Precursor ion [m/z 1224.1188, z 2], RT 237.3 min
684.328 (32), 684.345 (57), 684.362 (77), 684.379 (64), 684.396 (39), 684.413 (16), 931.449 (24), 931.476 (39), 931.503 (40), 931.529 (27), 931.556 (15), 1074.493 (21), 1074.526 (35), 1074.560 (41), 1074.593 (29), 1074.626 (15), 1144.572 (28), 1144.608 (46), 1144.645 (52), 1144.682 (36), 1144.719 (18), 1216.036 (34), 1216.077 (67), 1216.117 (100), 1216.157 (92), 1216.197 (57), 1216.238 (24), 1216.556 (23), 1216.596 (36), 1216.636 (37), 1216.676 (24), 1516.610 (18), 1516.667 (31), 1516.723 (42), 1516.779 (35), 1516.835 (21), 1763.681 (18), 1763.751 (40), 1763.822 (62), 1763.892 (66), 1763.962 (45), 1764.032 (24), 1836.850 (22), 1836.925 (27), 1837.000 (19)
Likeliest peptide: LADRLDGQFQSAVDLILAC(+57.02)EGR
Certainty: tentative, 60%
Neutral mass: 2446.223 Da
Fragment annotation:
- b6, 684.362
- y17-17(2+), 931.449
- y8, 931.503
- y19(2+), 1074.560
- b10, 1144.572
- y11, 1216.636
- b14, 1516.723
- y16, 1763.892

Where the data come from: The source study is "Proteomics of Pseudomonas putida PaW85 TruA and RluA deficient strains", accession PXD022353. Sample species: Pseudomonas putida KT2440. Recorded for this sample: strain: PaW85 (KT2440 isogenic); material: whole cells; genotype: rluA deletion; medium: M9 glucose + casamino acids; time: mid-log phase. Proteins were subjected to digestion with trypsin. Acquired on LTQ Orbitrap XL.